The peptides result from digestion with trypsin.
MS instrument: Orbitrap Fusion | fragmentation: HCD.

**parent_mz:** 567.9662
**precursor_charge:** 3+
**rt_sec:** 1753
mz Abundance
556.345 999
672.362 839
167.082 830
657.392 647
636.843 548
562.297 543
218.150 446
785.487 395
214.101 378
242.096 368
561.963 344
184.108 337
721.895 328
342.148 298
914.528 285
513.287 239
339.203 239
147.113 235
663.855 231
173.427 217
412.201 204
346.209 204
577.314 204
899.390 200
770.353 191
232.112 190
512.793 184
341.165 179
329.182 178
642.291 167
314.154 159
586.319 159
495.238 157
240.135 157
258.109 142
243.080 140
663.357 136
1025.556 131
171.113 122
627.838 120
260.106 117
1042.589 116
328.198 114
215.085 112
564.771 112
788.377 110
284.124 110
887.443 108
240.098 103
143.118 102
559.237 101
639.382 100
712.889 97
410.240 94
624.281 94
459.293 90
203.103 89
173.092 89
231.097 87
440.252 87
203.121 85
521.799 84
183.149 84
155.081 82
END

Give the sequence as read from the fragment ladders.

The precursor at m/z 567.9662, charge 3+, has a neutral mass of 1700.877 Da.

Here is the y series, read from the C-terminus and starting from water plus a proton (19.018):
y1 147.113: +128.095 = K
y2 218.150: +71.037 = A
y3 346.209: +128.059 = Q
y4 459.293: +113.084 = L/I
y5 556.345: +97.052 = P
y6 657.392: +101.047 = T
y7 785.487: +128.095 = K
y8 914.528: +129.041 = E
y9 1042.589: +128.061 = Q
Remainder from the last y ion to MH+: 659.30 = an unread stretch

What the steps support is <gap 659.30>QEKTPLQAK; they leave the rest open. Read L as L or I.

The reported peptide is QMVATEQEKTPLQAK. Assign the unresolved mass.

659.30: QMVATE, 659.295 by calculation
Calculated mass 1700.877 Da; observed 1700.877 Da.

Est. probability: 0.99
Annotated peaks:
mz,ion
143.118,int. VA-CO
147.113,y1
155.081,int. AT-H2O
171.113,int. VA
173.092,int. AT
203.103,int. TE-CO
218.150,y2
231.097,int. TE
232.112,a2
240.098,int. EQ-H2O
242.096,b2-H2O
243.080,b2-NH3
258.109,int. EQ
260.106,b2
328.198,y3-H2O
329.182,y3-NH3
339.203,int. PLQ
341.165,b3-H2O
342.148,b3-NH3
346.209,y3
410.240,int. PLQA
412.201,b4-H2O
440.252,int. TPLQ
459.293,y4
512.793,y9-H2O++
513.287,y9-NH3++
521.799,y9++
556.345,y5
561.963,precursor-H2O+++
562.297,precursor-H2O+++ isotope
564.771,b10-H2O++
577.314,y10-H2O++
586.319,y10++
627.838,y11-H2O++
636.843,y11++
639.382,y6-H2O
642.291,b6-H2O
657.392,y6
663.357,y12-H2O++
663.855,y12-NH3++
672.362,y12++
712.889,y13-H2O++
721.895,y13++
770.353,b7-H2O
785.487,y7
899.390,b8-H2O
914.528,y8
1025.556,y9-NH3
1042.589,y9